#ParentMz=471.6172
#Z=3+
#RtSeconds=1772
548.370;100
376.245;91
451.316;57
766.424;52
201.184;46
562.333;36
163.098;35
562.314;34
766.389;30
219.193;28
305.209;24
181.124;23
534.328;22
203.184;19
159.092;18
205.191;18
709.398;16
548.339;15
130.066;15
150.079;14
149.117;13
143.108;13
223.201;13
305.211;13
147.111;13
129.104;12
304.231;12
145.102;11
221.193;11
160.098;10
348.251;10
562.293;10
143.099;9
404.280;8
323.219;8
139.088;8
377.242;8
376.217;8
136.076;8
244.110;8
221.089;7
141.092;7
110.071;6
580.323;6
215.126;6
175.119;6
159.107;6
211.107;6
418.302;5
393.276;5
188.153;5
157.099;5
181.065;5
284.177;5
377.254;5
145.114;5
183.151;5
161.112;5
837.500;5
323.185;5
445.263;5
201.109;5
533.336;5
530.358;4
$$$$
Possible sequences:
#1 [iTRAQ8plex]-AWFGVPK[iTRAQ8plex], probability 99%
Mods: an iTRAQ 8-plex tag on the N-terminus and an iTRAQ 8-plex tag on K7
Mass error: -9.9 ppm
Intensity explained: 41%
Stretches of unproven order: none
Annotated peaks: imm W (159.092); whole tag (305.211); a1 (348.251); b1 (376.245); y1 (451.316); y2-H2O (530.358); a2 (534.328); y2 (548.370); b2 (562.333); b3 (709.398); b4 (766.424)

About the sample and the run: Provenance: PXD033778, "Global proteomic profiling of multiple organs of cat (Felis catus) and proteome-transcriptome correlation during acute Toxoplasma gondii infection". Material from Felis catus was analysed. Experimental condition: time: 7 days post-infection. Protease used: trypsin. Acquired on TripleTOF 5600.